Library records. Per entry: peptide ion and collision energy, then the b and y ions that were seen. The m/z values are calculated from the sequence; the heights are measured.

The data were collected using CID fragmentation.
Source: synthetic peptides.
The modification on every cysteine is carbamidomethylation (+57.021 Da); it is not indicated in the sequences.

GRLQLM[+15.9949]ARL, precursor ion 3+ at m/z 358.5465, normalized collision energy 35
132.102 2 y1
180.124 2 y3^2
214.130 12 b2
228.140 20 b4^2
253.641 30 y4^2
284.682 43 b5^2
288.203 9 y2
310.183 66 y5^2
327.214 5 b3
359.240 4 y3
374.213 1 y6^2
393.718 4 b7^2
430.755 5 y7^2
455.272 55 b4
471.769 22 b8^2
506.276 100 y4
568.357 17 b5
619.360 16 y5

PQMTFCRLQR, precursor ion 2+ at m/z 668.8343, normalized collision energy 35
226.119 47 b2
303.178 12 y2
357.159 20 b3
416.262 31 y3
440.235 12 y6^2
458.207 8 b4
461.207 4 b7^2
490.758 8 y7^2
517.749 8 b8^2
556.279 35 y8^2
572.363 12 y4
581.778 22 b9^2
605.275 16 b5
620.308 47 y9^2
732.393 6 y5
765.306 4 b6
879.462 12 y6
921.407 37 b7
980.509 8 y7
1034.491 20 b8
1111.550 10 y8
1162.550 100 b9

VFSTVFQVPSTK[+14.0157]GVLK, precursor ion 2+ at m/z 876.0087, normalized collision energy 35
260.197 2 y2
359.265 1 y3
416.287 3 y4
435.224 3 b4
534.292 6 b5
535.832 1 y10^2
558.397 3 y5
609.366 7 y11^2
658.900 2 y12^2
659.445 3 y6
668.369 1 b12^2
681.361 2 b6
696.880 5 b13^2
709.424 5 y13^2
746.477 5 y7
752.940 19 y14^2
802.956 2 b15^2
809.419 7 b7
826.475 6 y15^2
843.530 100 y8
908.488 6 b8
942.598 29 y9
1070.657 16 y10
1193.620 1 b11
1217.725 43 y11
1316.794 4 y12
1392.752 1 b13
1491.821 6 b14
1504.873 1 y14
1604.905 3 b15